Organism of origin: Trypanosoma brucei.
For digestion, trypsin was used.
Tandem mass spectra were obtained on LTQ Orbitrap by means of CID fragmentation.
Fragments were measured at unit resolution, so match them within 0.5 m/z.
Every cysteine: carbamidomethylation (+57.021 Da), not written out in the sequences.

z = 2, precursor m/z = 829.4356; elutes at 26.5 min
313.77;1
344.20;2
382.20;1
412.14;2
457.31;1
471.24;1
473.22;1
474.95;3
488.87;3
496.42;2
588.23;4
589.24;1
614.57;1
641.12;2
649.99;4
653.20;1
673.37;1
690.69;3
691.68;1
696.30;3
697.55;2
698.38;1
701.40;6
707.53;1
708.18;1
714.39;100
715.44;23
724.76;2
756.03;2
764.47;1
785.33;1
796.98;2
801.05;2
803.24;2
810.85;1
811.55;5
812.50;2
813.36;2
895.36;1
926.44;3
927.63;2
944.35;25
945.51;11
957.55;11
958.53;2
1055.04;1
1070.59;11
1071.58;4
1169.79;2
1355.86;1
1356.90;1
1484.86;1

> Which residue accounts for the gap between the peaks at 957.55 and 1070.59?
The separation is 113.04, consistent with leucine or isoleucine (L/I) at residue mass 113.08.

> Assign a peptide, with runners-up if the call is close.
MIDEVIKDPSNIQR
Confidence: 99%

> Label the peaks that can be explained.
- b5, 588.23
- b5 13C, 589.24
- y11 2+, 649.99
- y6-H2O, 696.30
- y6-NH3, 697.55
- b6, 701.40
- y6, 714.39
- y6 13C, 715.44
- b8-H2O, 926.44
- b8-H2O 13C, 927.63
- b8, 944.35
- b8 13C, 945.51
- y8, 957.55
- y8 13C, 958.53
- y9, 1070.59
- y9 13C, 1071.58

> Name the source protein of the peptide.
Stress-induced protein sti1, putative (Tb05.26K5.210, Q57ZX0), residues 157 to 170.

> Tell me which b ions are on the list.
b5, b6 and b8.

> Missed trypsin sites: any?
The missed-cleavage count is 1, with no cut after K7.

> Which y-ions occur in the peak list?
y6, y8, y9 and y11.